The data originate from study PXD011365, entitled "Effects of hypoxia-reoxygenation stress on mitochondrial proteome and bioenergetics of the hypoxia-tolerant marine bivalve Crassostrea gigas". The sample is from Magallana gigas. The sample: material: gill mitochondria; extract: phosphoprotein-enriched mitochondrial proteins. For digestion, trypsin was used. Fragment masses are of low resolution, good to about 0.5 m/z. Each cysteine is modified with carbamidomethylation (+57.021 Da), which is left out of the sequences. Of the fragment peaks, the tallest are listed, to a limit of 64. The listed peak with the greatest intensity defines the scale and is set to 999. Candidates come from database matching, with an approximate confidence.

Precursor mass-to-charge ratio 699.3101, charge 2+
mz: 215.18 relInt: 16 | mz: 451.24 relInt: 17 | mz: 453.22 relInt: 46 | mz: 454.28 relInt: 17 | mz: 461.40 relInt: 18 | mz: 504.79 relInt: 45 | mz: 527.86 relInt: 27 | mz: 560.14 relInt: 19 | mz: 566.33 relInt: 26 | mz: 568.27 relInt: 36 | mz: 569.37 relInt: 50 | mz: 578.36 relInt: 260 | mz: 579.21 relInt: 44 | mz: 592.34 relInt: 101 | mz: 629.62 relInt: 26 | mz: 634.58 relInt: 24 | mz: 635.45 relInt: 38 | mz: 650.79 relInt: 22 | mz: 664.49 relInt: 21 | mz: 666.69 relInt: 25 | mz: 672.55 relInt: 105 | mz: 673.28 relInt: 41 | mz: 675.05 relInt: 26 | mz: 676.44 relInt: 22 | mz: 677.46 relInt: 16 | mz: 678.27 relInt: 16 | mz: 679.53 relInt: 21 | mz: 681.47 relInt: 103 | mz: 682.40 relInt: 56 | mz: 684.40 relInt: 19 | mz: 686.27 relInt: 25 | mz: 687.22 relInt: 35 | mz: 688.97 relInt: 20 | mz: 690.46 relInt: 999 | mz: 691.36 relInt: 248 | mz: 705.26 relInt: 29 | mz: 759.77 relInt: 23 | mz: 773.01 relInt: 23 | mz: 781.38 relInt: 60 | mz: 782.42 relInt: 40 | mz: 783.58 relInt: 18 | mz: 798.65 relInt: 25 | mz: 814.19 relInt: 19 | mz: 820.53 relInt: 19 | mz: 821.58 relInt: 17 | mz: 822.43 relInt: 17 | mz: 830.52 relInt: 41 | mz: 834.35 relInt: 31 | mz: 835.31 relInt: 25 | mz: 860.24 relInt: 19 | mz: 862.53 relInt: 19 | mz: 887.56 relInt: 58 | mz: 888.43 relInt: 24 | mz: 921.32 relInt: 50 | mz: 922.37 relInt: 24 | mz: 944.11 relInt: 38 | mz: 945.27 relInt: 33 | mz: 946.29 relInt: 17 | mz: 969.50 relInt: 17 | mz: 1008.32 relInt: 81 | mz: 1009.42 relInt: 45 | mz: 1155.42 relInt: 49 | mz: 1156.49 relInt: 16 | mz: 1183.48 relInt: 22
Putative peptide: EIFSSEHDMFR
Confidence: 99%
Not ruled out: none in contention
Modified residues: none; Formula: C61H88N16O20S; Calculated mass: 1396.6082 Da; Bond coverage: 7 of 10; Precursor neutral mass: 1396.606 Da; Order taken from the database: E1-I2, M9-R11
Fragment assignments:
mz: 215.18 relInt: 16 annotation: ? | mz: 451.24 relInt: 17 annotation: ? | mz: 453.22 relInt: 46 annotation: y3 | mz: 454.28 relInt: 17 annotation: y3 13C | mz: 461.40 relInt: 18 annotation: ? | mz: 504.79 relInt: 45 annotation: y8 2+ | mz: 527.86 relInt: 27 annotation: ? | mz: 560.14 relInt: 19 annotation: ? | mz: 566.33 relInt: 26 annotation: ? | mz: 568.27 relInt: 36 annotation: y4 | mz: 569.37 relInt: 50 annotation: ? | mz: 578.36 relInt: 260 annotation: y9 2+ | mz: 579.21 relInt: 44 annotation: ? | mz: 592.34 relInt: 101 annotation: ? | mz: 629.62 relInt: 26 annotation: ? | mz: 634.58 relInt: 24 annotation: ? | mz: 635.45 relInt: 38 annotation: ? | mz: 650.79 relInt: 22 annotation: ? | mz: 664.49 relInt: 21 annotation: ? | mz: 666.69 relInt: 25 annotation: ? | mz: 672.55 relInt: 105 annotation: ? | mz: 673.28 relInt: 41 annotation: ? | mz: 675.05 relInt: 26 annotation: ? | mz: 676.44 relInt: 22 annotation: ? | mz: 677.46 relInt: 16 annotation: ? | mz: 678.27 relInt: 16 annotation: ? | mz: 679.53 relInt: 21 annotation: ? | mz: 681.47 relInt: 103 annotation: ? | mz: 682.40 relInt: 56 annotation: ? | mz: 684.40 relInt: 19 annotation: ? | mz: 686.27 relInt: 25 annotation: ? | mz: 687.22 relInt: 35 annotation: y5-H2O | mz: 688.97 relInt: 20 annotation: ? | mz: 690.46 relInt: 999 annotation: prec-H2O 2+ | mz: 691.36 relInt: 248 annotation: ? | mz: 705.26 relInt: 29 annotation: y5 | mz: 759.77 relInt: 23 annotation: ? | mz: 773.01 relInt: 23 annotation: ? | mz: 781.38 relInt: 60 annotation: ? | mz: 782.42 relInt: 40 annotation: ? | mz: 783.58 relInt: 18 annotation: ? | mz: 798.65 relInt: 25 annotation: ? | mz: 814.19 relInt: 19 annotation: ? | mz: 820.53 relInt: 19 annotation: ? | mz: 821.58 relInt: 17 annotation: ? | mz: 822.43 relInt: 17 annotation: ? | mz: 830.52 relInt: 41 annotation: ? | mz: 834.35 relInt: 31 annotation: y6 | mz: 835.31 relInt: 25 annotation: ? | mz: 860.24 relInt: 19 annotation: ? | mz: 862.53 relInt: 19 annotation: ? | mz: 887.56 relInt: 58 annotation: ? | mz: 888.43 relInt: 24 annotation: ? | mz: 921.32 relInt: 50 annotation: y7 | mz: 922.37 relInt: 24 annotation: y7 13C | mz: 944.11 relInt: 38 annotation: ? | mz: 945.27 relInt: 33 annotation: ? | mz: 946.29 relInt: 17 annotation: ? | mz: 969.50 relInt: 17 annotation: ? | mz: 1008.32 relInt: 81 annotation: y8 | mz: 1009.42 relInt: 45 annotation: y8 13C | mz: 1155.42 relInt: 49 annotation: y9 | mz: 1156.49 relInt: 16 annotation: y9 13C | mz: 1183.48 relInt: 22 annotation: ?